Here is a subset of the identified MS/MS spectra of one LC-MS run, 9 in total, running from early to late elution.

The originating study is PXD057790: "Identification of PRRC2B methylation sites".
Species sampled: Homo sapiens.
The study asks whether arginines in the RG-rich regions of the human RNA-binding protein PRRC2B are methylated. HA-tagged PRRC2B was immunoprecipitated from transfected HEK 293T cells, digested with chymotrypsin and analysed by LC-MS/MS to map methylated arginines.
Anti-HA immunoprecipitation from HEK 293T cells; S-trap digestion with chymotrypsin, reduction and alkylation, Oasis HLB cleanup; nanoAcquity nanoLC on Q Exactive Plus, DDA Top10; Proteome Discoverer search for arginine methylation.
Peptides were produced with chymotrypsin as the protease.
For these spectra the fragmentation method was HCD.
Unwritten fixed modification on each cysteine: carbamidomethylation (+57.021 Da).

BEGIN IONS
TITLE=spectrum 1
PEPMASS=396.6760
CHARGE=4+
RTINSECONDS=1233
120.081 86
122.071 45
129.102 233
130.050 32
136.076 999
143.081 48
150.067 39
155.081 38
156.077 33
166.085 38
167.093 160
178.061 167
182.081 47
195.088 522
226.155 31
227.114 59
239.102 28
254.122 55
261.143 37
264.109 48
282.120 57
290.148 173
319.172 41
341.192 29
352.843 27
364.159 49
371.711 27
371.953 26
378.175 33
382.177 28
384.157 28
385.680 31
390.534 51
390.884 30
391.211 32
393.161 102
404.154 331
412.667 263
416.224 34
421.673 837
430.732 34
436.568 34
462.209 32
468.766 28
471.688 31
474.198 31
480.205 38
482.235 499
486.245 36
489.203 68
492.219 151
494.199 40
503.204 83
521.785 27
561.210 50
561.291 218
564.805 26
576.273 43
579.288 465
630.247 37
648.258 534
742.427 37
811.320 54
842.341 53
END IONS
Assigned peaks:
m/z 182.081: y1 +Y
m/z 239.102: y2 +G
m/z 482.235: y4 +SR
m/z 579.288: y5 +P
m/z 290.148: y5²⁺
m/z 195.088: b2 +GH
m/z 282.120: b3 +S
m/z 364.159: b7²⁺
m/z 842.341: b8 +D
m/z 421.673: b8²⁺
m/z 503.204: b9²⁺ +Y
m/z 378.175: y3-NH3
m/z 264.109: b3-H2O
m/z 412.667: b8-H2O²⁺
m/z 494.199: b9-H2O²⁺
m/z 167.093: a2
m/z 254.122: a3
m/z 341.192: internal PSR
m/z 136.076: immonium Y
Proposed sequence: GHSSSRDDYPSRGY, probability 99%

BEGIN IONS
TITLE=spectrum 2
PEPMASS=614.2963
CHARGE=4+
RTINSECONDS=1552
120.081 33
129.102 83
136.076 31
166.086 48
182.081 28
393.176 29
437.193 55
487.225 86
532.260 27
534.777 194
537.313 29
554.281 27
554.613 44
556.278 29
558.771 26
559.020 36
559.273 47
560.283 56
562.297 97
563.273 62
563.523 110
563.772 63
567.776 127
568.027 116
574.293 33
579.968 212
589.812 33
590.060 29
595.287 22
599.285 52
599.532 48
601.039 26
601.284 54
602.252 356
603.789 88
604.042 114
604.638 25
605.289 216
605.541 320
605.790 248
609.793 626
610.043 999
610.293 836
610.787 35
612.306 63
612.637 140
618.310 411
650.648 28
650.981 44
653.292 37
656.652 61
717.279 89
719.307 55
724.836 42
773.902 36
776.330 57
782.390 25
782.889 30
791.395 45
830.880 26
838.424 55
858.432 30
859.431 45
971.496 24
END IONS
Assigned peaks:
m/z 532.260: y4
m/z 776.330: y6 +ED
m/z 791.395: y13²⁺
m/z 579.968: y14³⁺ +R
m/z 618.310: y15³⁺ +D
m/z 656.652: y16³⁺ +D
m/z 487.225: b4
m/z 602.252: b5 +D
m/z 717.279: b6 +D
m/z 437.193: b7²⁺ +R
m/z 560.283: b14³⁺
m/z 782.390: y13-H2O²⁺
m/z 782.889: y13-NH3²⁺
m/z 603.789: b10-NH3²⁺
m/z 609.793: precursor-H2O⁴⁺
m/z 610.043: precursor-NH3⁴⁺
m/z 610.293: precursor-NH3⁴⁺ M+1
Proposed sequence: RNTDDDRPPRRIADEDRGNW, probability 90%

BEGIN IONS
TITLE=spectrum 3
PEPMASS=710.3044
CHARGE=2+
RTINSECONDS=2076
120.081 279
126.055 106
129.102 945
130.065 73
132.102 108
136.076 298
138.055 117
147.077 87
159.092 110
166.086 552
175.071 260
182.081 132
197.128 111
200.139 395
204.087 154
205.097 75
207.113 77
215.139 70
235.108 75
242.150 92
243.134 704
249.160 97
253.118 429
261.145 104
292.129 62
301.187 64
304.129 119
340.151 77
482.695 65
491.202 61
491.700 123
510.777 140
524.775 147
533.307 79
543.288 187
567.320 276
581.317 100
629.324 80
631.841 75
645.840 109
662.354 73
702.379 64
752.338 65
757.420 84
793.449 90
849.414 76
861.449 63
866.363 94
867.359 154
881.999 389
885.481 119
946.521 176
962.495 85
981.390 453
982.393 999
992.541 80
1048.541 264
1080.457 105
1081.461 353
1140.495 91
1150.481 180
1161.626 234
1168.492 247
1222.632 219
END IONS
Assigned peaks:
m/z 166.086: y1 +F
m/z 253.118: y2 +S
m/z 340.151: y3 +S
m/z 866.363: b7
m/z 981.390: b8 +D
m/z 491.202: b8²⁺
m/z 1080.457: b9 +V
m/z 235.108: y2-H2O
m/z 120.081: immonium F
m/z 136.076: immonium Y
Proposed sequence: NTRESYDDVSSF, probability 90%

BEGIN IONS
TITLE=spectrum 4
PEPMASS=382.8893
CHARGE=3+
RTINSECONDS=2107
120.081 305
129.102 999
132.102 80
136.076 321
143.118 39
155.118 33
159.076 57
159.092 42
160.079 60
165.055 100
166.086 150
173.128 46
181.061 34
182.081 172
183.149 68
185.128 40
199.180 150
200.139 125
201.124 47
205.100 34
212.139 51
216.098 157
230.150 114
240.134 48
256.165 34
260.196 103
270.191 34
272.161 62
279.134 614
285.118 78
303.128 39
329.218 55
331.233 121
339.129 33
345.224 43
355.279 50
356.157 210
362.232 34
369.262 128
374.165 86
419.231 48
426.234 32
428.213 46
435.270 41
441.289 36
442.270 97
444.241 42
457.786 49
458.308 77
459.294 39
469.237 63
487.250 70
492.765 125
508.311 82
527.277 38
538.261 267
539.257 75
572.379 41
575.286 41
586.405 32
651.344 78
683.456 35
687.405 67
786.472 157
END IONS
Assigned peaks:
m/z 132.102: y1 +L
m/z 260.196: y2 +K
m/z 331.233: y3 +A
m/z 459.294: y4 +Q
m/z 230.150: y4²⁺
m/z 572.379: y5 +L
m/z 687.405: y6 +D
m/z 786.472: y7 +V
m/z 457.786: y8²⁺ +K
m/z 508.311: y9²⁺ +T
m/z 575.286: b5
m/z 444.241: b8²⁺ +LQA
m/z 442.270: y4-NH3
m/z 205.100: a2
Proposed sequence: MTKVDLQAKL, probability 99%

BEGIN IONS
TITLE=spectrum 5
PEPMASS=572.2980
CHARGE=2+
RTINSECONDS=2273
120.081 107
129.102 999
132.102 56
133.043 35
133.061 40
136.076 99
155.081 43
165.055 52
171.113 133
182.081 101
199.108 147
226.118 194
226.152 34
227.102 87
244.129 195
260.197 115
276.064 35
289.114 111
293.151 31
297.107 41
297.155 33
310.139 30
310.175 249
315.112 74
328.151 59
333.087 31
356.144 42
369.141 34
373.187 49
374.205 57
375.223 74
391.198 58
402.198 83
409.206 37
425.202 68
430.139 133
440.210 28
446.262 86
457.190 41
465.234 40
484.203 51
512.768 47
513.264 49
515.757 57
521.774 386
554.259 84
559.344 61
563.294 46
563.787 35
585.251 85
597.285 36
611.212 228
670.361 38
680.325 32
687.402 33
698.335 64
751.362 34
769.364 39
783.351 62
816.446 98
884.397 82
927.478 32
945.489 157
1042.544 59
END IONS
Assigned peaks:
m/z 132.102: y1 +L
m/z 260.197: y2 +K
m/z 375.223: y3 +D
m/z 446.262: y4 +A
m/z 559.344: y5 +L
m/z 687.402: y6 +Q
m/z 816.446: y7 +E
m/z 945.489: y8 +E
m/z 1042.544: y9 +P
m/z 521.774: y9²⁺
m/z 199.108: b2 +TP
m/z 328.151: b3 +E
m/z 457.190: b4 +E
m/z 585.251: b5 +Q
m/z 698.335: b6 +L
m/z 884.397: b8 +AD
m/z 927.478: y8-H2O
m/z 512.768: y9-H2O²⁺
m/z 513.264: y9-NH3²⁺
m/z 310.139: b3-H2O
m/z 680.325: b6-H2O
m/z 751.362: b7-H2O
m/z 171.113: a2
m/z 563.294: precursor-H2O²⁺
m/z 563.787: precursor-NH3²⁺
m/z 356.144: internal PEE
m/z 484.203: internal PEEQ
m/z 597.285: internal PEEQL
Proposed sequence: TPEEQLADKL, probability 99%

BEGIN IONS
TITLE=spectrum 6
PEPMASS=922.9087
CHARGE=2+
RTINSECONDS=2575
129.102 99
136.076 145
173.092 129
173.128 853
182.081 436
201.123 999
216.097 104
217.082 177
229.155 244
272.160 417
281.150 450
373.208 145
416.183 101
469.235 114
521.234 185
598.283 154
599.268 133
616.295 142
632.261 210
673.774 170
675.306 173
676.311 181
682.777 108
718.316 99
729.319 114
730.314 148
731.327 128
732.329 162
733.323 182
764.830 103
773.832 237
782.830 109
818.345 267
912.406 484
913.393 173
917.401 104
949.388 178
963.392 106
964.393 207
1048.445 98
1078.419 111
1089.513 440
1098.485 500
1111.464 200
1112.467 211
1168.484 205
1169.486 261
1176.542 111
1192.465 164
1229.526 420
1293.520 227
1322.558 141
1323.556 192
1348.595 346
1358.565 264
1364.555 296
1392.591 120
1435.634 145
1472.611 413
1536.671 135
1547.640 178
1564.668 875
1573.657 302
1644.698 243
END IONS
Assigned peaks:
m/z 182.081: y1 +Y
m/z 281.150: y2 +V
m/z 912.406: y8
m/z 1098.485: y9 +W
m/z 1229.526: y10 +M
m/z 1358.565: y11 +E
m/z 1472.611: y12 +N
m/z 1573.657: y13 +T
m/z 1644.698: y14 +A
m/z 201.123: b2 +SL
m/z 272.160: b3 +A
m/z 373.208: b4 +T
m/z 616.295: b6 +NE
m/z 1089.513: b9 +MWR
m/z 1176.542: b10 +S
m/z 1348.595: b12 +GD
m/z 1435.634: b13 +S
m/z 718.316: b13²⁺
m/z 1564.668: b14 +E
m/z 469.235: b5-H2O
m/z 598.283: b6-H2O
m/z 599.268: b6-NH3
m/z 729.319: b7-H2O
m/z 730.314: b7-NH3
m/z 1547.640: b14-NH3
m/z 773.832: b14-H2O²⁺
m/z 173.128: a2
m/z 1536.671: a14
m/z 173.092: internal AT
m/z 216.097: internal TN
m/z 217.082: internal SE
m/z 136.076: immonium Y
Proposed sequence: SLATNEMWRSGDSEVY, probability 99%

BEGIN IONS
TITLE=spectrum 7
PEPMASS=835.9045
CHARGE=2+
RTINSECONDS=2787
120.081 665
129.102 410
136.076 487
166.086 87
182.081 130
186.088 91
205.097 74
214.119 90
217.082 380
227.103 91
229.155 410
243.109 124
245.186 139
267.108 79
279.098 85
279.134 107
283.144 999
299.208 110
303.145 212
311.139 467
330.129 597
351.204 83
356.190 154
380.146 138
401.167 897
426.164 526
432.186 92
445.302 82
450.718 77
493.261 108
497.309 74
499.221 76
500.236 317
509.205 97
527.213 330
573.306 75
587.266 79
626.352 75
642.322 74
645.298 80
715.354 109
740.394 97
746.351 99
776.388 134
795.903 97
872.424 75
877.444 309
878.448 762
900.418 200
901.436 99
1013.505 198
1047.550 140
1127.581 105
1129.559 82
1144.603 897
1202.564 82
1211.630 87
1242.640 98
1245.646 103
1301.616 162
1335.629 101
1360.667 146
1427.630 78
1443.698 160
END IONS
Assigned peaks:
m/z 245.186: y2 +IL
m/z 877.444: y7
m/z 1047.550: y9 +GI
m/z 1144.603: y10 +P
m/z 1245.646: y11 +T
m/z 1360.667: y12 +D
m/z 311.139: b2 +FY
m/z 426.164: b3 +D
m/z 527.213: b4 +T
m/z 1127.581: y10-NH3
m/z 509.205: b4-H2O
m/z 283.144: a2
m/z 499.221: a4
m/z 217.082: internal DT
m/z 279.098: internal YD
m/z 380.146: internal YDT
m/z 497.309: internal PGITK
m/z 626.352: internal PGITKE
m/z 120.081: immonium F
m/z 136.076: immonium Y
Proposed sequence: FYDTPGITKENCIL, probability 99%

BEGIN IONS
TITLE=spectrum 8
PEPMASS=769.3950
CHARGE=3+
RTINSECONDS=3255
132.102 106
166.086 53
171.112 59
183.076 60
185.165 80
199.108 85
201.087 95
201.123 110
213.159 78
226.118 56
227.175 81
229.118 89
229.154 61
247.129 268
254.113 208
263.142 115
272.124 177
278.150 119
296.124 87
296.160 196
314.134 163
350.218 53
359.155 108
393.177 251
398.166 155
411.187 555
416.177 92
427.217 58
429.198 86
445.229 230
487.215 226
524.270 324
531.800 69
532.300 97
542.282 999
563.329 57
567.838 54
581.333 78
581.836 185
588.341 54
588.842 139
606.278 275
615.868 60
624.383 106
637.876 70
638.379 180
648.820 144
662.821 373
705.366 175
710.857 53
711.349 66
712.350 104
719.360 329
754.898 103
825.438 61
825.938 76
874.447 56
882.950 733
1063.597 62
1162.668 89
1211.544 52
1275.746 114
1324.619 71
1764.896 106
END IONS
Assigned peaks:
m/z 132.102: y1 +L
m/z 247.129: y2 +D
m/z 445.229: y4 +PT
m/z 542.282: y5 +P
m/z 201.087: b2 +[Acetyl]-AS
m/z 272.124: b3 +A
m/z 359.155: b4 +S
m/z 416.177: b5 +G
m/z 487.215: b6 +A
m/z 1211.544: b12
m/z 606.278: b12²⁺
m/z 1324.619: b13 +I
m/z 662.821: b13²⁺
m/z 719.360: b14²⁺ +L
m/z 825.438: b16²⁺ +VL
m/z 1764.896: b17 +D
m/z 882.950: b17²⁺
m/z 229.118: y2-H2O
m/z 427.217: y4-H2O
m/z 524.270: y5-H2O
m/z 183.076: b2-H2O
m/z 254.113: b3-H2O
m/z 398.166: b5-H2O
m/z 171.112: internal PT-CO
m/z 185.165: internal LV-CO
m/z 199.108: internal PT
m/z 213.159: internal LV
m/z 227.175: internal IL
m/z 278.150: internal PPT-H2O
m/z 296.124: internal PTD-H2O
m/z 296.160: internal PPT
m/z 314.134: internal PTD
m/z 411.187: internal DPPT
m/z 825.938: b16²⁺ M+1
Proposed sequence: [Acetyl]-ASASGAMAKHEQILVLDPPTDL, probability 99%

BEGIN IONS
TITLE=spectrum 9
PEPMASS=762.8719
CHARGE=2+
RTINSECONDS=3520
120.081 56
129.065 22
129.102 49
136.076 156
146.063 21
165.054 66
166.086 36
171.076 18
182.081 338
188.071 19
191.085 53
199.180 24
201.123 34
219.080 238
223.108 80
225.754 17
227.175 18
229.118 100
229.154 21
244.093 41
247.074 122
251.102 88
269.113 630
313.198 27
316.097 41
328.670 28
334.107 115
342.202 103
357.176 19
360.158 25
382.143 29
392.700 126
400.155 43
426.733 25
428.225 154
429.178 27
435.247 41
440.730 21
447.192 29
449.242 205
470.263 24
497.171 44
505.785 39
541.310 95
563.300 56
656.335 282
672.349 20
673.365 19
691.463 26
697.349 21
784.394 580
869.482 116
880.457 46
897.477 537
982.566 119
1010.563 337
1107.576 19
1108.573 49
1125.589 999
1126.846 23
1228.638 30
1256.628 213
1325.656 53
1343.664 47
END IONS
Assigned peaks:
m/z 182.081: y1 +Y
m/z 269.113: y2 +S
m/z 400.155: y3 +M
m/z 313.198: b3 +RGV
m/z 428.225: b4 +D
m/z 541.310: b5 +L
m/z 656.335: b6 +D
m/z 328.670: b6²⁺
m/z 784.394: b7 +Q
m/z 392.700: b7²⁺
m/z 897.477: b8 +L
m/z 449.242: b8²⁺
m/z 1010.563: b9 +L
m/z 505.785: b9²⁺
m/z 1125.589: b10 +D
m/z 563.300: b10²⁺
m/z 1256.628: b11 +M
m/z 1343.664: b12 +S
m/z 251.102: y2-H2O
m/z 382.143: y3-H2O
m/z 497.171: y4-H2O
m/z 880.457: b8-NH3
m/z 440.730: b8-NH3²⁺
m/z 1107.576: b10-H2O
m/z 1108.573: b10-NH3
m/z 1325.656: b12-H2O
m/z 869.482: a8
m/z 982.566: a9
m/z 1228.638: a11
m/z 191.085: internal MS-CO
m/z 199.180: internal LL-CO
m/z 201.123: internal DL-CO
m/z 219.080: internal MS
m/z 227.175: internal LL
m/z 229.118: internal DL
m/z 244.093: internal DQ
m/z 247.074: internal DM
m/z 316.097: internal DMS-H2O
m/z 334.107: internal DMS
m/z 342.202: internal LLD
m/z 357.176: internal LDQ
m/z 360.158: internal LDM
m/z 447.192: internal LDMS
m/z 470.263: internal LDQL
m/z 136.076: immonium Y
Proposed sequence: RGVDLDQLLDMSY, probability 99%